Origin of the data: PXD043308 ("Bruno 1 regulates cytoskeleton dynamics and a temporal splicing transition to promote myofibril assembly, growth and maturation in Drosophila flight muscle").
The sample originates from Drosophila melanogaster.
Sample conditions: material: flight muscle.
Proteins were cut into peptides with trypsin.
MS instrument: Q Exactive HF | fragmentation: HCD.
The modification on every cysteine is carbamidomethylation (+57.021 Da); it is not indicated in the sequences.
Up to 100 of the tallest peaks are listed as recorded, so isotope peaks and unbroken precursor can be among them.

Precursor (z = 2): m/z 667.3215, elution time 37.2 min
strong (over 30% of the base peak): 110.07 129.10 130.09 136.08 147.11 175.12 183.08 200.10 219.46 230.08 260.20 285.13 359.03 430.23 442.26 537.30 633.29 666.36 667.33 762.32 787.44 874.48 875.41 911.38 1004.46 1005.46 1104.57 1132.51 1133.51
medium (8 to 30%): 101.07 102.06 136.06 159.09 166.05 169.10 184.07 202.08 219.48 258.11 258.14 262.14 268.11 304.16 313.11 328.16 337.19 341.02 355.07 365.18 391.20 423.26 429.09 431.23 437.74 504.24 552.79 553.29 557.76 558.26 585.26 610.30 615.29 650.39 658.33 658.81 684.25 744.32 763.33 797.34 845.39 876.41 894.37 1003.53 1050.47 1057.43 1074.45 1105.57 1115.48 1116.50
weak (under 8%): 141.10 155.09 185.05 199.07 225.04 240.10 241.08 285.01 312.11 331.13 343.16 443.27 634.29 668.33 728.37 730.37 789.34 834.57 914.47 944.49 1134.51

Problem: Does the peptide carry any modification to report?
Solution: Modifications to report: none.

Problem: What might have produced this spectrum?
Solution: NDTESHLNYLK - secure

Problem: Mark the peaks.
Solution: y1 at 147.11, y2 at 260.20, y3 at 423.26, y4 at 537.30, y5 at 650.39, y6 at 787.44, y7 at 874.48, y7^2 at 437.74, y8 at 1003.53, y9 at 1104.57, y9^2 at 552.79, y10^2 at 610.30, b2 at 230.08, b3 at 331.13, b6 at 684.25, b7 at 797.34, b8 at 911.38, b9 at 1074.45, y1-H2O at 129.10, y1-NH3 at 130.09, b3-H2O at 313.11, b8-NH3 at 894.37, b9-NH3 at 1057.43, b10-H2O^2 at 585.26, a2 at 202.08, parent-NH3^2 at 658.81, LNY internal at 391.20, imm E at 102.06, imm H at 110.07, imm Y at 136.08, y9^2+i at 553.29, y9+i at 1105.57